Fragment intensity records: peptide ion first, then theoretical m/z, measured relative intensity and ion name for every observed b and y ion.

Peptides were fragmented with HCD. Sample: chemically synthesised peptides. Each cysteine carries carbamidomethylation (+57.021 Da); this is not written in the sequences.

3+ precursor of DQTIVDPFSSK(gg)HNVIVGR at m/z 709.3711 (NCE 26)
175.119  0.02 [y1]; 232.140  0.05 [y2];
244.093  0.37 [b2]; 331.209  0.03 [y3];
345.140  0.22 [b3]; 397.735  0.01 [y7++];
444.293  0.04 [y4]; 458.225  0.07 [b4];
543.361  0.02 [y5]; 557.293  0.04 [b5];
562.320  0.02 [y9++]; 605.836  0.05 [y10++];
657.404  0.03 [y6]; 679.370  0.03 [y11++];
727.897  0.79 [y12++]; 785.410  0.55 [y13++];
794.463  0.05 [y7]; 834.944  1.00 [y14++];
841.910  0.01 [b14++]; 891.487  0.38 [y15++];
942.010  0.68 [y16++]; 1036.601  0.02 [y8];
1123.633  0.02 [y9]; 1210.665  0.02 [y10];
1454.786  0.01 [y12]

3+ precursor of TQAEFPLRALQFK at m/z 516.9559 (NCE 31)
147.113  0.08 [y1]; 230.114  0.26 [b2];
294.181  0.11 [y2]; 301.151  0.03 [b3];
422.240  0.02 [y3]; 486.803  0.26 [y8++];
560.337  0.30 [y9++]; 624.859  0.18 [y10++];
660.377  1.00 [y11++]; 724.406  0.05 [y12++];
972.599  0.11 [y8]; 1119.667  0.02 [y9]

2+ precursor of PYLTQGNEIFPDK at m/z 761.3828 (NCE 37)
147.113  0.19 [y1]; 261.123  0.88 [b2];
262.140  0.29 [y2]; 359.193  1.00 [y3];
374.207  0.17 [b3]; 475.255  0.05 [b4];
506.261  0.44 [y4]; 603.314  0.03 [b5];
619.345  0.07 [y5]; 748.388  0.03 [y6];
774.378  0.02 [b7]; 862.430  0.01 [y7];
903.421  0.09 [b8]; 919.452  0.13 [y8];
1047.510  0.03 [y9]; 1148.558  0.10 [y10];
1261.642  0.06 [y11]; 1424.706  0.02 [y12]

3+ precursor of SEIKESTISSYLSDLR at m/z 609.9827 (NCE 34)
175.119  0.29 [y1]; 217.082  0.19 [b2];
288.203  1.00 [y2]; 330.166  0.06 [b3];
403.230  0.12 [y3]; 458.261  0.06 [b4];
490.262  0.66 [y4]; 603.346  0.74 [y5];
674.336  0.06 [b6]; 749.891  0.02 [y13++];
766.409  0.31 [y6]; 775.383  0.27 [b7];
853.441  0.23 [y7]; 888.467  0.06 [b8];
940.473  0.36 [y8]; 1053.557  0.02 [y9];
1062.531  0.03 [b10]

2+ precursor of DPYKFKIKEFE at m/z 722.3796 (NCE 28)
148.060  0.09 [y1]; 213.087  0.13 [b2];
295.129  0.18 [y2]; 376.150  0.10 [b3];
424.171  0.02 [y3]; 504.245  0.05 [b4];
510.797  0.02 [b8++]; 534.808  0.07 [y8++];
552.266  0.14 [y4]; 575.319  0.07 [b9++];
616.340  0.12 [y9++]; 648.853  0.16 [b10++];
651.314  0.05 [b5]; 664.866  1.00 [y10++];
779.409  0.02 [b6]; 793.445  0.13 [y6];
892.493  0.04 [b7]; 940.514  0.18 [y7];
1020.588  0.02 [b8]; 1068.609  0.11 [y8];
1149.630  0.02 [b9]; 1231.672  0.03 [y9]

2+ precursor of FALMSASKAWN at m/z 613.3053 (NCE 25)
133.061  1.00 [y1]; 219.113  0.70 [b2];
319.140  0.25 [y2]; 332.197  0.09 [b3];
390.177  0.07 [y3]; 454.239  0.07 [b9++];
504.253  0.60 [y9++]; 518.272  0.16 [y4];
547.279  0.27 [b10++]; 550.269  0.19 [b5];
605.304  0.37 [y5]; 621.307  0.10 [b6];
676.341  0.67 [y6]; 708.339  0.09 [b7];
836.433  0.15 [b8]; 894.414  0.19 [y8];
907.471  0.67 [b9]; 1007.498  0.36 [y9];
1093.550  0.45 [b10]